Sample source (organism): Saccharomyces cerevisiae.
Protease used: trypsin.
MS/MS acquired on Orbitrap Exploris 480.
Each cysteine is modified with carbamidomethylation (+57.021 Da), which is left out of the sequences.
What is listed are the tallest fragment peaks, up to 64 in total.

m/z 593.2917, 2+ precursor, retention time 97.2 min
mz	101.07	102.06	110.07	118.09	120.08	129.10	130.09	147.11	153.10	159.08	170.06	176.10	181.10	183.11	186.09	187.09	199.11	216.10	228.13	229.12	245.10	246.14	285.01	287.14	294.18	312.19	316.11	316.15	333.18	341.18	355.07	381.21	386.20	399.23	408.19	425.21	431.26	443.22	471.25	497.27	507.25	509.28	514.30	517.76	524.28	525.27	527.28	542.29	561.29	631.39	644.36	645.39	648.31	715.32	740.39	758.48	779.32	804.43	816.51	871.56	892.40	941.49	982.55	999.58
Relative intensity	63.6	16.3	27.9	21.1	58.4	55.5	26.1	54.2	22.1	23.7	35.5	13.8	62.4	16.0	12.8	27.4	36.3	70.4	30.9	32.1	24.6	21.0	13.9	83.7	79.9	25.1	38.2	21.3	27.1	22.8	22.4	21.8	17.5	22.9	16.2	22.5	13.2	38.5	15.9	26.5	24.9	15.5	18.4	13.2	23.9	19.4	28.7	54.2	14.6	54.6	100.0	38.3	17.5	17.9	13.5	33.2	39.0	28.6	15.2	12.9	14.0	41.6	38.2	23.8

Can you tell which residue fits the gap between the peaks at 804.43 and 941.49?
The peaks are 137.06 apart, matching histidine (H) with residue mass 137.06.

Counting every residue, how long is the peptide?
Its length is 9 residues.

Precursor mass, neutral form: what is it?
Take the m/z, subtract 1.00728, multiply what remains by 2, and you get 1184.569 Da.

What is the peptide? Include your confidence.
PM[Oxidation]HSYFIFK
Probability: 95%

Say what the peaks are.
* 110.07 = imm(H)
* 120.08 = imm(F)
* 129.10 = y1-H2O
* 130.09 = y1-NH3
* 147.11 = y1
* 181.10 = b2-CH4SO
* 245.10 = b2
* 294.18 = y2
* 471.25 = y7 2+
* 561.29 = p-CH4SO 2+
* 715.32 = b6-CH4SO
* 779.32 = b6
* 804.43 = y6
* 892.40 = b7
* 941.49 = y7

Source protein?
Cytochrome b (COB, P00163), residues 220 to 228 (shared; other genes: 1).

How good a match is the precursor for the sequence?
A theoretical m/z of 593.2917 puts the error at 0.0 ppm.